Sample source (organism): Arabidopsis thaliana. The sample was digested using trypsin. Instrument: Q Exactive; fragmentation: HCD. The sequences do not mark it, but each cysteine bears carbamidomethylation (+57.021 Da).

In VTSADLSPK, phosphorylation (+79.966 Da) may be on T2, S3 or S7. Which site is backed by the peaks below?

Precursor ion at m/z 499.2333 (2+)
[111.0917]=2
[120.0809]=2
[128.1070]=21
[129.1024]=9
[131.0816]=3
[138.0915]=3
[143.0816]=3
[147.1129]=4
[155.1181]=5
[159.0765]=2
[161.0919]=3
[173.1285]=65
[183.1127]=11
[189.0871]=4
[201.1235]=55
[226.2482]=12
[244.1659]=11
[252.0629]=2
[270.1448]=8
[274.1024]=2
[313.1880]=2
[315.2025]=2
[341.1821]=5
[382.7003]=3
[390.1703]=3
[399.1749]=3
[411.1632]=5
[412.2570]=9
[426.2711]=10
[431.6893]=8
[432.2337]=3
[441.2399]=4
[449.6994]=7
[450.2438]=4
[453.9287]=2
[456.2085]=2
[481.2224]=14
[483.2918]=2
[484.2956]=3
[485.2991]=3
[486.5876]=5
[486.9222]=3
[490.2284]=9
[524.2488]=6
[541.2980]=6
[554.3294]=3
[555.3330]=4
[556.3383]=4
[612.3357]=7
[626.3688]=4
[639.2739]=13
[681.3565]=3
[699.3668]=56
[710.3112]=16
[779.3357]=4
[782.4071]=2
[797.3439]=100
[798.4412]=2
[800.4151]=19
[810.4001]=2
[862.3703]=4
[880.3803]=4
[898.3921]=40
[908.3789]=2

y4 at 524.2488, y5 at 639.2739 and y6 at 710.3112 will fit S7 but will not fit S3. The assignment to S7 agrees with b2 at 201.1235, y6 at 710.3112 and y7 at 797.3439, while the assignment to T2 does not. The modification resides on S7; written in full, VTSADLS[Phospho]PK.

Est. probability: 99%
Fragment ions: y1-H2O (129.1024), internal-SA-CO (131.0816), y1 (147.1129), internal-SA (159.0765), internal-TS-CO (161.0919), a2 (173.1285), b2-H2O (183.1127), internal-TS (189.0871), b2 (201.1235), y2 (244.1659), b3-H2O (270.1448), internal-SAD (274.1024), y3-H3PO4 (313.1880), b4-H2O (341.1821), y7-H2O++ (390.1703), y7++ (399.1749), y3 (411.1632), y4-H3PO4 (426.2711), y8++ (449.6994), prec-H3PO4++ (450.2438), b5-H2O (456.2085), prec-H2O++ (490.2284), y4 (524.2488), y5-H3PO4 (541.2980), y6-H3PO4 (612.3357), y5 (639.2739), y7-H3PO4 (699.3668), y6 (710.3112), y7-H2O (779.3357), y7 (797.3439), y8-H3PO4 (800.4151), y8-H2O (880.3803), y8 (898.3921)